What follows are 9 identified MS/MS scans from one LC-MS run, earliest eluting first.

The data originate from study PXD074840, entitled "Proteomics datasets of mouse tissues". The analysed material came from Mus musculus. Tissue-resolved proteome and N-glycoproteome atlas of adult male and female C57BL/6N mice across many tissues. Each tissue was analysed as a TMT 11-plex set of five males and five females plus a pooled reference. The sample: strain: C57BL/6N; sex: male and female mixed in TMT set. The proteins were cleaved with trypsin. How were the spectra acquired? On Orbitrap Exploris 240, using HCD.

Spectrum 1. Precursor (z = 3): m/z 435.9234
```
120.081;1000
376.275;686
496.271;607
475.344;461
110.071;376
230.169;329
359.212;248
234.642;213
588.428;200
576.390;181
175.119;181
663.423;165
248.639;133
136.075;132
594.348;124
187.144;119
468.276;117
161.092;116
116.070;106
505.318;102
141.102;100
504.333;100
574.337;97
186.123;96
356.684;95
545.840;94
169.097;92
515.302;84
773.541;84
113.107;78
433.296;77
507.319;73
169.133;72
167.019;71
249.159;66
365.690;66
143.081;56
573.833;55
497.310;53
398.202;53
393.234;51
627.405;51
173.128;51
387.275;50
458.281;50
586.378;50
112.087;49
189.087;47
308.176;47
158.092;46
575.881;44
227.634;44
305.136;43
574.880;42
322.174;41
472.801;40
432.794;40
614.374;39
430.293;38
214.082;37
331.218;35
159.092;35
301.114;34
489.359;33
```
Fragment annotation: 376.275 (y1) | 475.344 (y2) | 576.390 (y3) | 663.423 (y4) | 359.212 (b1) | 496.271 (b2) | 248.639 (b2++) | 322.174 (b3++) | 365.690 (b4++) | 356.684 (b4-H2O++) | 331.218 (a1) | 468.276 (a2) | 161.092 (int(ST-CO)) | 189.087 (int(ST)) | 110.071 (H immonium) | 120.081 (F immonium) | 230.169 (tag ion)
Peptide: [TMT6plex]-EHFSTVK[TMT6plex] (99%)
Intensity explained: 57%
Backbone bonds with an ion: 6 of 6
Protein: Translin (Tsn, Q62348)
Protein positions: 63-69
Residues the ladder does not order: none

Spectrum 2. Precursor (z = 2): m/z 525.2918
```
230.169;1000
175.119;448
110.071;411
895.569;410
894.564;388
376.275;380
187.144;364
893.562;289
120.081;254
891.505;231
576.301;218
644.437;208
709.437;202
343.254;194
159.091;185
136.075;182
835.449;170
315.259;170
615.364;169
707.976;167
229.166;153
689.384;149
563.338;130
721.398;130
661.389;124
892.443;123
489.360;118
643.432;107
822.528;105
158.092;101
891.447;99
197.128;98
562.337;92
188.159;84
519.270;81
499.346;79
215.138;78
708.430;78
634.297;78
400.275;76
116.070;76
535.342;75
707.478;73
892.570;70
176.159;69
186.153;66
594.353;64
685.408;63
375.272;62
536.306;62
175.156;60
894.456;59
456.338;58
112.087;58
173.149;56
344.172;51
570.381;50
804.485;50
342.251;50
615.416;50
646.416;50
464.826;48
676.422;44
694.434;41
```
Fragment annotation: 175.119 (y1) | 519.270 (b3) | 576.301 (b4) | 689.384 (b5) | 158.092 (y1-NH3) | 344.172 (y2-NH3) | 661.389 (a5) | 112.087 (R-NH3 immonium) | 159.091 (W immonium) | 230.169 (tag ion)
Peptide: [TMT6plex]-GMTGIWR (90%)
Intensity explained: 25%
Backbone bonds with an ion: 4 of 6
Protein: Chloride intracellular channel protein 4 (Clic4, Q9QYB1)
Protein positions: 213-219
Residues the ladder does not order: G1-T3

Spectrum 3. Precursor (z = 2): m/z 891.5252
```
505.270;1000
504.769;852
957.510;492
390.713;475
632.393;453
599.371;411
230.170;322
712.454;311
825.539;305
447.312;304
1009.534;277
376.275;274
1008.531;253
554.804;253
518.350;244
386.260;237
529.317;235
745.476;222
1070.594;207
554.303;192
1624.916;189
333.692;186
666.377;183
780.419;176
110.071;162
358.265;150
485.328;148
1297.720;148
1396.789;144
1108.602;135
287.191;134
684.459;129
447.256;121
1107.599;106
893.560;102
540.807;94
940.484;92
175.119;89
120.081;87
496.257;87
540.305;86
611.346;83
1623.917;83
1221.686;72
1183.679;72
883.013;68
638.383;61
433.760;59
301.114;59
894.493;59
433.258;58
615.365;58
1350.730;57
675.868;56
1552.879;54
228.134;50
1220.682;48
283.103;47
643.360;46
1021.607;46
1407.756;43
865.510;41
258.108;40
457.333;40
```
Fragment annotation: 175.119 (y1) | 957.510 (y10) | 1070.594 (y11) | 1183.679 (y12) | 1297.720 (y13) | 1396.789 (y14) | 287.191 (b1) | 386.260 (b2) | 485.328 (b3) | 599.371 (b4) | 712.454 (b5) | 825.539 (b6) | 940.484 (y10-NH3) | 358.265 (a2) | 457.333 (a3) | 684.459 (a5) | 883.013 (precursor-NH3++) | 230.170 (tag ion)
Peptide: [TMT6plex]-GVVNILPGSGSLVGQR (90%)
Intensity explained: 31%
Backbone bonds with an ion: 7 of 15
Protein: Cytosolic 10-formyltetrahydrofolate dehydrogenase (Aldh1l1, Q8R0Y6)
Protein positions: 621-636
Residues the ladder does not order: P7-Q15
Looks chimeric with: [TMT6plex]-LGEHNIDVLEGNEQFINAAK[TMT6plex] [z=3] - 376.275 (y1) | 447.312 (y2) | 518.350 (y3) | 529.317 (b3) | 632.393 (y4) | 666.377 (b4) | 745.476 (y5) | 780.419 (b5) | 1008.531 (b7) | 1107.599 (b8) | 1220.682 (b9)

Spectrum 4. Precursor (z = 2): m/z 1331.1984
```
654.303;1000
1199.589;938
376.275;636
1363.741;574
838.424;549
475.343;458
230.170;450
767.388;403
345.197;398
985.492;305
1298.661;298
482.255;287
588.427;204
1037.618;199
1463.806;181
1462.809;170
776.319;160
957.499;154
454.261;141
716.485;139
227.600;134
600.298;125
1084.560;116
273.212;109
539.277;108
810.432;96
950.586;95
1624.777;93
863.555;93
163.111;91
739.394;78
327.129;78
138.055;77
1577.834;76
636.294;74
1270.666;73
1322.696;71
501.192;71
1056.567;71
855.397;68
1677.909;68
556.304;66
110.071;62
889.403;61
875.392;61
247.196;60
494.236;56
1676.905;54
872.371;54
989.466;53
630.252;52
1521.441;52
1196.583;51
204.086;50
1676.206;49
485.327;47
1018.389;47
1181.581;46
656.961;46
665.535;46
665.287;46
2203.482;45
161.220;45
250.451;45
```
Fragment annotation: 376.275 (y1) | 475.343 (y2) | 588.427 (y3) | 716.485 (y4) | 863.555 (y5) | 950.586 (y6) | 1037.618 (y7) | 1363.741 (y10) | 1462.809 (y11) | 1577.834 (y12) | 1676.905 (y13) | 345.197 (b1) | 482.255 (b2) | 539.277 (b3) | 654.303 (b4) | 767.388 (b5) | 838.424 (b6) | 985.492 (b7) | 1084.560 (b8) | 1199.589 (b9) | 1298.661 (b10) | 1624.777 (b13) | 636.294 (b4-H2O) | 1181.581 (b9-H2O) | 454.261 (a2) | 739.394 (a5) | 810.432 (a6) | 957.499 (a7) | 1056.567 (a8) | 1270.666 (a10) | 1322.696 (precursor-NH3++) | 327.129 (int(PND)) | 501.192 (int(PNDSS)) | 110.071 (H immonium) | 230.170 (tag ion) | 1463.806 (y11 13C) | 1677.909 (y13 13C)
Peptide: [TMT6plex]-DHGDLAFVDVPNDSSFQIVK[TMT6plex] (99%)
Intensity explained: 83%
Backbone bonds with an ion: 17 of 19
Protein: Arginase-1 (Arg1, Q61176)
Protein positions: 49-68
Residues the ladder does not order: P11-D13

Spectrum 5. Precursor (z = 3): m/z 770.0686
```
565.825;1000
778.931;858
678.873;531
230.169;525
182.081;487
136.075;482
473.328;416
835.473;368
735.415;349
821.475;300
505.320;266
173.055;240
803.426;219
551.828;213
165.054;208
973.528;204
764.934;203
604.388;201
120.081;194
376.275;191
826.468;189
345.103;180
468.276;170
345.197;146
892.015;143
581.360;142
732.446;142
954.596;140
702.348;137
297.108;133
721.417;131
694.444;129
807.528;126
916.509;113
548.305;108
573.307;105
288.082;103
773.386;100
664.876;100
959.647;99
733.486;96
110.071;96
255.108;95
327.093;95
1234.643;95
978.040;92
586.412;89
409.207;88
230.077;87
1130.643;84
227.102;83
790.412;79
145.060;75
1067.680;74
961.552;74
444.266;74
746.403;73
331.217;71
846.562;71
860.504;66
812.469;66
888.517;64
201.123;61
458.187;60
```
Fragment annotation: 182.081 (y1) | 297.108 (y2) | 345.197 (b1) | 444.266 (b2) | 573.307 (b3) | 702.348 (b4) | 773.386 (b5) | 1130.643 (b6) | 565.825 (b6++) | 678.873 (b8++) | 735.415 (b9++) | 778.931 (b10++) | 835.473 (b11++) | 892.015 (b12++) | 978.040 (b14++) | 826.468 (b11-H2O++) | 145.060 (int(GD-CO)) | 173.055 (int(GD)) | 201.123 (int(LS)) | 227.102 (int(PE)) | 230.077 (int(GDG)) | 288.082 (int(DGD)) | 345.103 (int(GDGD)) | 136.075 (Y immonium) | 230.169 (tag ion)
Peptide: [TMT6plex]-DVEEAK[TMT6plex]PELSLLGDGDY (99%)
Intensity explained: 55%
Backbone bonds with an ion: 14 of 16
Protein: Isoamyl acetate-hydrolyzing esterase 1 homolog (Iah1, Q9DB29)
Protein positions: 233-249
Residues the ladder does not order: P7-E8, G13-D14

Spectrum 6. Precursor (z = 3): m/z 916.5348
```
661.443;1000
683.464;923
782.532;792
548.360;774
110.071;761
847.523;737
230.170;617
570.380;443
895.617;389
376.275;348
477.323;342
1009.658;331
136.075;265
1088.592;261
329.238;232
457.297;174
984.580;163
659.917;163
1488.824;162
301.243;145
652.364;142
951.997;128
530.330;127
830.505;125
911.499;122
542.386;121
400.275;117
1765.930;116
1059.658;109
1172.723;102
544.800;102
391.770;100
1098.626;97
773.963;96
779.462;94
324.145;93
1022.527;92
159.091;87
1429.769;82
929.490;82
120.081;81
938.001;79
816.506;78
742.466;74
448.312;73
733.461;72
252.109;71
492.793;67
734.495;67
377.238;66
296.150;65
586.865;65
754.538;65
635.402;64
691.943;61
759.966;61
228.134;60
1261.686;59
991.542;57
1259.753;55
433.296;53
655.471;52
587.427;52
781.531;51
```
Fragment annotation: 376.275 (y1) | 433.296 (y2) | 779.462 (y5) | 991.542 (y7) | 1088.592 (y8) | 544.800 (y8++) | 1429.769 (y11) | 377.238 (b1) | 652.364 (b3) | 659.917 (b7++) | 773.963 (b9++) | 830.505 (b10++) | 120.081 (F immonium) | 230.170 (tag ion)
Peptide: [TMT6plex]-FFQPVLK[TMT6plex]PMLPPDAFQGK[TMT6plex] (90%)
Intensity explained: 18%
Backbone bonds with an ion: 9 of 17
Protein: 2,4-dienoyl-CoA reductase [(3E)-enoyl-CoA-producing], mitochondrial (Decr1, Q9CQ62)
Protein positions: 43-60
Residues the ladder does not order: F2-Q3, P4-K7, P8-M9, P12-D13, A14-Q16
Looks chimeric with: [TMT6plex]-VAGLLVLNYSNDYNHWLATK[TMT6plex] [z=3] - 400.275 (b2) | 457.297 (b3) | 477.323 (y2) | 548.360 (y3) | 570.380 (b4) | 661.443 (y4) | 683.464 (b5) | 782.532 (b6) | 847.523 (y5) | 895.617 (b7) | 984.580 (y6) | 1009.658 (b8) | 1098.626 (y7) | 1172.723 (b9) | 1259.753 (b10) | 1261.686 (y8) | 1488.824 (b12) | 1765.930 (b14)

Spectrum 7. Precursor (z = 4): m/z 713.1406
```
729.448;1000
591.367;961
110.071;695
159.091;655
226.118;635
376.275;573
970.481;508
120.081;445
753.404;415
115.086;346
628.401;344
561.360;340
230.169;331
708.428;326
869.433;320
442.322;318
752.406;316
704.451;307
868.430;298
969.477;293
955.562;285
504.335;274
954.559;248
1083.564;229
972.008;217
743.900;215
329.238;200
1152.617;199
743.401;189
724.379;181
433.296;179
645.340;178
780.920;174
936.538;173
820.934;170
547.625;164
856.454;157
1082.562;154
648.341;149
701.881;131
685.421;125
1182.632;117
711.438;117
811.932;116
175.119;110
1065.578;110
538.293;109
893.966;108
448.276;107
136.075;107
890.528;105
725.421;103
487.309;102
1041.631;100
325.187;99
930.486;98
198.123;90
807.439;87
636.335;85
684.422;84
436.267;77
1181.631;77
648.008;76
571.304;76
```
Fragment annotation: 376.275 (y1) | 504.335 (y2) | 591.367 (y3) | 704.451 (y4) | 890.528 (y5) | 448.276 (b2) | 561.360 (b3) | 708.428 (b4) | 936.538 (b6) | 1065.578 (b7) | 1152.617 (b8) | 645.340 (b9++) | 701.881 (b10++) | 752.406 (b11++) | 820.934 (b12++) | 547.625 (b12+++) | 856.454 (b13++) | 571.304 (b13+++) | 487.309 (y2-NH3) | 636.335 (b9-H2O++) | 743.401 (b11-H2O++) | 811.932 (b12-H2O++) | 110.071 (H immonium) | 120.081 (F immonium) | 159.091 (W immonium) | 230.169 (tag ion) | 743.900 (b11-H2O++ 13C)
Peptide: [TMT6plex]-AFIFIDESHITHAFTWLSQK[TMT6plex] (99%)
Intensity explained: 48%
Backbone bonds with an ion: 16 of 19
Protein: Murinoglobulin-1 (Mug1, P28665)
Protein positions: 1056-1075
Residues the ladder does not order: A1-F2, I5-D6, F14-T15

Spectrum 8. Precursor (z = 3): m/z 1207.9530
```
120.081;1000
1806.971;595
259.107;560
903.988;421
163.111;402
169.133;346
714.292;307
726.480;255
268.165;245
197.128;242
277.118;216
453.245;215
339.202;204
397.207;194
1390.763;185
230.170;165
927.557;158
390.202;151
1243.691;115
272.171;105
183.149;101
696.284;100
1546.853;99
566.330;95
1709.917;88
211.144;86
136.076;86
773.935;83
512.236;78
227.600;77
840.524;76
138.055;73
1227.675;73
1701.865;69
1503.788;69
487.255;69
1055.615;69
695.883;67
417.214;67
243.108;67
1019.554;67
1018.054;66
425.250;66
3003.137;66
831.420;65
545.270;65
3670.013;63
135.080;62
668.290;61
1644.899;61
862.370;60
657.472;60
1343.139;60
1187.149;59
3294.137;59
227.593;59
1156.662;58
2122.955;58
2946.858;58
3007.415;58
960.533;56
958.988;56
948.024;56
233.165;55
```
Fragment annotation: 272.171 (y2) | 726.480 (y4) | 840.524 (y5) | 927.557 (y6) | 1055.615 (y7) | 1156.662 (y8) | 1243.691 (y9) | 1390.763 (y10) | 695.883 (y10++) | 1546.853 (y12) | 773.935 (y12++) | 1709.917 (y13) | 1806.971 (y14) | 903.988 (y14++) | 960.533 (y15++) | 277.118 (b2) | 390.202 (b3) | 487.255 (b4) | 259.107 (b2-H2O) | 169.133 (int(PV-CO)) | 183.149 (int(IP-CO)) | 197.128 (int(PV)) | 211.144 (int(IP)) | 243.108 (int(QN)) | 268.165 (int(PVA)) | 339.202 (int(PIQ)) | 397.207 (int(PVAE)) | 417.214 (int(PYGV)) | 453.245 (int(PIQN)) | 512.236 (int(PVAED)) | 566.330 (int(PIQNL)) | 120.081 (F immonium) | 136.076 (Y immonium) | 230.170 (tag ion)
Peptide: [Acetyl]-SFIPVAEDSDFPIQNLPYGVFSTQSNPK[TMT6plex]PR (99%)
Intensity explained: 72%
Backbone bonds with an ion: 15 of 29
Protein: Fumarylacetoacetase (Fah, P35505)
Protein positions: 2-31
Residues the ladder does not order: S1-F2, V5-N15, G19-V20, P27-K28, P29-R30

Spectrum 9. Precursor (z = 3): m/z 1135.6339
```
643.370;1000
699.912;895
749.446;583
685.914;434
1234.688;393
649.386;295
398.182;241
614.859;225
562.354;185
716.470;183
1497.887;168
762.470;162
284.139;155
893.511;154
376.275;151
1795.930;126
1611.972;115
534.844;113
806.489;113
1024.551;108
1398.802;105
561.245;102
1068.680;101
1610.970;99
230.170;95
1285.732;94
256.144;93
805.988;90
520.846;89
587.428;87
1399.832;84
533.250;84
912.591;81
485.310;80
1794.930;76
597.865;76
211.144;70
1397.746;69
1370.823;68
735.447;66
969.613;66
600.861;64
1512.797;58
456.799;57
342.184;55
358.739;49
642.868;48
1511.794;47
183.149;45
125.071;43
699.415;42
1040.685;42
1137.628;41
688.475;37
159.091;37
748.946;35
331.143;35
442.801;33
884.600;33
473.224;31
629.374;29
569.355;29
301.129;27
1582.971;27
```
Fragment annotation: 376.275 (y1) | 562.354 (y2) | 649.386 (y3) | 762.470 (y4) | 893.511 (y5) | 1024.551 (y6) | 1137.628 (y7) | 1234.688 (y8) | 1397.746 (y9) | 1511.794 (y10) | 1794.930 (y12) | 587.428 (b1) | 716.470 (b2) | 358.739 (b2++) | 912.591 (b4) | 456.799 (b4++) | 969.613 (b5) | 485.310 (b5++) | 1068.680 (b6) | 534.844 (b6++) | 614.859 (b7++) | 1285.732 (b8) | 643.370 (b8++) | 699.912 (b9++) | 1497.887 (b10) | 749.446 (b10++) | 1610.970 (b11) | 805.988 (b11++) | 688.475 (a2) | 884.600 (a4) | 1040.685 (a6) | 1582.971 (a11) | 183.149 (int(IP-CO)) | 211.144 (int(IP)) | 256.144 (int(PW-CO)) | 284.139 (int(PW)) | 301.129 (int(WN)) | 331.143 (int(C[Carbamidomethyl]GI)) | 342.184 (int(PLM)) | 398.182 (int(PWN)) | 473.224 (int(PLMM)) | 561.245 (int(PWNY)) | 159.091 (W immonium) | 230.170 (tag ion) | 806.489 (b11++ 13C) | 1512.797 (y10 13C) | 1611.972 (b11 13C) | 1795.930 (y12 13C)
Peptide: [TMT6plex]-K[TMT6plex]EPVGVC[Carbamidomethyl]GIVIPWNYPLMMLSWK[TMT6plex] (99%)
Intensity explained: 84%
Backbone bonds with an ion: 20 of 22
Protein: Cytosolic 10-formyltetrahydrofolate dehydrogenase (Aldh1l1, Q8R0Y6)
Protein positions: 561-583
Residues the ladder does not order: P3-V4, P12-W13